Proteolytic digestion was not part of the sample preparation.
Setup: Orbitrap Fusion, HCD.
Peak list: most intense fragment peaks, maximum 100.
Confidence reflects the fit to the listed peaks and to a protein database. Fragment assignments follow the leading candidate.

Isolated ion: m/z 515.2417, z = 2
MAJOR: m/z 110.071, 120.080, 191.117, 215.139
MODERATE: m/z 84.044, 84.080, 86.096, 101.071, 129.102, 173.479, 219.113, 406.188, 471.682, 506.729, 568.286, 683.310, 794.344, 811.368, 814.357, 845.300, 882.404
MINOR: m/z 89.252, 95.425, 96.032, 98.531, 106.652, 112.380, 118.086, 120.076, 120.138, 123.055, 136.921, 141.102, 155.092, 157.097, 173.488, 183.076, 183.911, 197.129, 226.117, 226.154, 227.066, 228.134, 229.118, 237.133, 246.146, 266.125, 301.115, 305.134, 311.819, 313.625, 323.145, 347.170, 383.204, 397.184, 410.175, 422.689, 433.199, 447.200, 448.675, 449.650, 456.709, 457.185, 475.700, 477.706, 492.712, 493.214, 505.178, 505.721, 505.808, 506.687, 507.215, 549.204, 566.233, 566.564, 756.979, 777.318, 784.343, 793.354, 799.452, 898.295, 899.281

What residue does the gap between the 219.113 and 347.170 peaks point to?
The gap equals 128.057 and corresponds to glutamine (Q), which has a residue mass of 128.059.

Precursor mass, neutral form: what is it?
1028.469 Da, found by subtracting 1.00728 from the m/z and multiplying the difference by 2.

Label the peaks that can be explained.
[(84.044, "Q-17 immonium"), (101.071, "Q immonium"), (110.071, "H immonium"), (118.086, "y1"), (120.080, "F immonium"), (191.117, "a2"), (219.113, "b2"), (228.134, "y2-18"), (229.118, "y2-17"), (246.146, "y2"), (266.125, "QH internal"), (301.115, "QDG internal"), (323.145, "GQH internal"), (347.170, "b3"), (383.204, "y3"), (397.184, "y7-18^2+"), (406.188, "y7^2+"), (433.199, "y8-17^2+"), (456.709, "b8^2+"), (506.729, "p-17^2+"), (568.286, "y5"), (683.310, "y6"), (784.343, "b7"), (793.354, "y7-18"), (794.344, "y7-17"), (811.368, "y7"), (882.404, "y8")]

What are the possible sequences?
FAQDGQHQV [0.99]

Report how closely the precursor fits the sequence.
The calculated m/z equals 515.2411; accordingly, the error equals +1.3 ppm.

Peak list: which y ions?
y1, y2, y3, y5, y6, y7 and y8.

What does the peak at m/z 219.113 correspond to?
What appears at m/z 219.113 is b2, namely the first 2 residues (FA), charge 1+.

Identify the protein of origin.
Transcription elongation factor, mitochondrial (TEFM, Q96QE5), residues 265 to 273.